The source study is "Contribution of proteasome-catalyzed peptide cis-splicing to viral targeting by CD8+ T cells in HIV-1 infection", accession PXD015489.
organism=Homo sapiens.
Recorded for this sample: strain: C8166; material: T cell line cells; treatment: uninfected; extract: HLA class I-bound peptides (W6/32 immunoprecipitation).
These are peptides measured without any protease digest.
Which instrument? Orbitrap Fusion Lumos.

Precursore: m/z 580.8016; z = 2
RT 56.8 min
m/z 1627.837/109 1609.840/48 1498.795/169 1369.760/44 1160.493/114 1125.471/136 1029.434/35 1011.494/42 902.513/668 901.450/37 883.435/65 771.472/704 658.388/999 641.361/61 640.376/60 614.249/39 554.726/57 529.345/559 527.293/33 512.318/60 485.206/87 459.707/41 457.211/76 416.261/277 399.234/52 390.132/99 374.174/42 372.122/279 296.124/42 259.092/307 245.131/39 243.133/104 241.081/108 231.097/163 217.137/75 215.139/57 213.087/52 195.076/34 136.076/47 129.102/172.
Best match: EEMLEIRQL
Estimated confidence: confident
Calculated monoisotopic mass: 1159.5907 Da
Precursor error: -1.8 ppm
Matched intensity: 80%
Cleavages seen: 6 of 8
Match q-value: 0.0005
Source protein: GTP-binding protein 4 (GTPBP4, Q9BZE4)
Location: 475-483
Protein's organism: Homo sapiens
Neutral mass: 1159.589 Da
Order not fixed by the main ion series: Q8-L9
Ion assignments: 217.137 is internal ML-CO | 231.097 is a2 | 241.081 is b2-H2O | 243.133 is y2-NH3 | 245.131 is internal ML | 259.092 is b2 | 372.122 is b3-H2O | 374.174 is internal EML | 390.132 is b3 | 399.234 is y3-NH3 | 416.261 is y3 | 485.206 is b4-H2O | 512.318 is y4-NH3 | 527.293 is internal EIRQ | 529.345 is y4 | 614.249 is b5-H2O | 640.376 is y5-H2O | 641.361 is y5-NH3 | 658.388 is y5 | 771.472 is y6 | 883.435 is b7-H2O | 901.450 is b7 | 902.513 is y7 | 1011.494 is b8-H2O